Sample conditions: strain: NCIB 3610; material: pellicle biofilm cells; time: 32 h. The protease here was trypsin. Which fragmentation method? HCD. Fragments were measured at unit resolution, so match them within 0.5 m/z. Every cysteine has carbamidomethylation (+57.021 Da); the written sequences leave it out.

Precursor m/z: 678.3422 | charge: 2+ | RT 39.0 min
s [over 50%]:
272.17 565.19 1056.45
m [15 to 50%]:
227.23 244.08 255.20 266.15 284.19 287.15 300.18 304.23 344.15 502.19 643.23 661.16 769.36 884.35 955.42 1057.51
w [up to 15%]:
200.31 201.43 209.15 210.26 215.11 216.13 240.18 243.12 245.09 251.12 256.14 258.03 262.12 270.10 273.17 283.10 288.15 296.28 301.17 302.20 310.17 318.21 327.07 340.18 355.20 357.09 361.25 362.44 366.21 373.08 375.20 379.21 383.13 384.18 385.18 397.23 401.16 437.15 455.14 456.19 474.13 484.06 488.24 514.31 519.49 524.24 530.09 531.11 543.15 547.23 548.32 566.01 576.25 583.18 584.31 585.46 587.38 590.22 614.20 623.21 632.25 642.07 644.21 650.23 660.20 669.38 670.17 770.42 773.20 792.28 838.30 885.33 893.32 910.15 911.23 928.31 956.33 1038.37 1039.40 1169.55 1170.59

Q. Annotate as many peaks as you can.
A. {"y2 +HK": 284.19, "y3 +I": 397.23, "y4 +W": 583.18, "y6 +GE": 769.36, "y7 +D": 884.35, "y8 +A": 955.42, "y9 +T": 1056.45, "y10 +L": 1169.55, "b2 +WL": 300.18, "b3 +T": 401.16, "b5 +AD": 587.38, "y2-H2O": 266.15, "y3-H2O": 379.21, "y4-H2O": 565.19, "b3-H2O": 383.13, "a2": 272.17, "p-H2O(2+)": 669.38, "y4-H2O 13C": 566.01, "y4 13C": 584.31, "y6 13C": 770.42, "y7 13C": 885.33, "y8 13C": 956.33, "y9 13C": 1057.51, "y10 13C": 1170.59}

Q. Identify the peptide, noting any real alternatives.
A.
#1 WLTADGEWIHK	0.99

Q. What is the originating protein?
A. Carboxy-terminal processing protease CtpA (ctpA, O34666), residues 344 to 354.

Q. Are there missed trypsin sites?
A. No, none.